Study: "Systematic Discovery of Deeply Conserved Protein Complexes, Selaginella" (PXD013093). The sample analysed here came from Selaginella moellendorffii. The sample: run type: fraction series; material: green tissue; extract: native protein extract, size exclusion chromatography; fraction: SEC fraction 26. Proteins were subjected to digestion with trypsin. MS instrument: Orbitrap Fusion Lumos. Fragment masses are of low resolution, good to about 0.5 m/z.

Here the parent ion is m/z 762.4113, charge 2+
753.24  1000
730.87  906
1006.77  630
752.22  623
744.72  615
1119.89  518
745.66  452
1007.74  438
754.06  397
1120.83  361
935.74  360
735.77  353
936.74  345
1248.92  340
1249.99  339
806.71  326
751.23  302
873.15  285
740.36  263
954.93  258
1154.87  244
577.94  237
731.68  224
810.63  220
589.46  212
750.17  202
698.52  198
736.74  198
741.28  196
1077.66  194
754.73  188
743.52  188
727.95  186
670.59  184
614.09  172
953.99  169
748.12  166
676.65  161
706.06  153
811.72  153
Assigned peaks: [(589.46, "b5"), (735.77, "y7"), (736.74, "y7 M+1"), (806.71, "y8"), (935.74, "y9"), (1006.77, "y10"), (1007.74, "y10 M+1"), (1119.89, "y11"), (1120.83, "y11 M+1"), (1248.92, "y12")]
Sequence: M(ox)KEIAEAFLGATVK
Confidence in the match: almost certain, 99%
Modified residues: oxidation on M1
Error: +1.0 ppm
Cleavages seen: 6 of 13
Order not shown by the fragments: M1-K2, F8-K14